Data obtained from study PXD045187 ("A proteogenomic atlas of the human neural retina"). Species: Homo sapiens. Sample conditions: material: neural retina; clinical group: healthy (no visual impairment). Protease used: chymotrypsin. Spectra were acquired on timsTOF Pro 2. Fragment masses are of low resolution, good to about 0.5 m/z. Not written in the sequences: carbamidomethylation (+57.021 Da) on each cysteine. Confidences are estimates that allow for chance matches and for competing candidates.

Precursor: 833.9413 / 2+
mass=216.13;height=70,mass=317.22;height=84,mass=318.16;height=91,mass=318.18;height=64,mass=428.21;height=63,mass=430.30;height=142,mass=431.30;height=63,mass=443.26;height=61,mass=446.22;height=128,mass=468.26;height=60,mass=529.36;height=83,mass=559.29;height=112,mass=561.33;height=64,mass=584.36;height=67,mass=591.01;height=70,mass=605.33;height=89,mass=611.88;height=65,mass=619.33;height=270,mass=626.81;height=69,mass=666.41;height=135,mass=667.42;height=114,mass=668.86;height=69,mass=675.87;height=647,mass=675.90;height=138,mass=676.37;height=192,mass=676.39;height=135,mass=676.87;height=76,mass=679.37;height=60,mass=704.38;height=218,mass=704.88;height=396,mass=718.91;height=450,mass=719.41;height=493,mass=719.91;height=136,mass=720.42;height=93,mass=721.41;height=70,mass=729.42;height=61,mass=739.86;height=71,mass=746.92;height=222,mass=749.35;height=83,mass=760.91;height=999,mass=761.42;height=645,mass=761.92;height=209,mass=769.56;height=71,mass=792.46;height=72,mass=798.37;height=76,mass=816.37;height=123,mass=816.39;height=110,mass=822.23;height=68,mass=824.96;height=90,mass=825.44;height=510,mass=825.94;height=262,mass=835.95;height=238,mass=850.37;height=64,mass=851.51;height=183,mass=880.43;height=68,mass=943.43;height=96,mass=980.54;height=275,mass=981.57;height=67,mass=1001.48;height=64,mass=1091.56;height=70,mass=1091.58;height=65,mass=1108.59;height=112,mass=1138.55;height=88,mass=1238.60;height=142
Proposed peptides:
1. TESQLQEGKHVIGLQ (prob. 99%)
Modified residues: none
Theoretical neutral mass: 1665.8686 Da
Precursor error: -0.3 ppm
Backbone bonds with an ion: 12 of 14
Precursor neutral mass: 1665.868 Da
Cleavage: one end was not made by the enzyme
Order not shown by the fragments: T1-E2, G8-K9
Ion assignments: y3 317.22; b3 318.16; b4-H2O 428.21; y4 430.30; b4 446.22; y5 529.36; b5 559.29; b11^2 619.33; y6 666.41; y12^2 or b12^2 675.87; b13^2 704.38; y13^2 718.91; b14^2 760.91; b7-H2O 798.37; b7 816.37; p-H2O^2 824.96; y8 851.51; y9 980.54; y9 iso1 981.57; b9 1001.48; y10-NH3 1091.56; y10 1108.59; b10 1138.55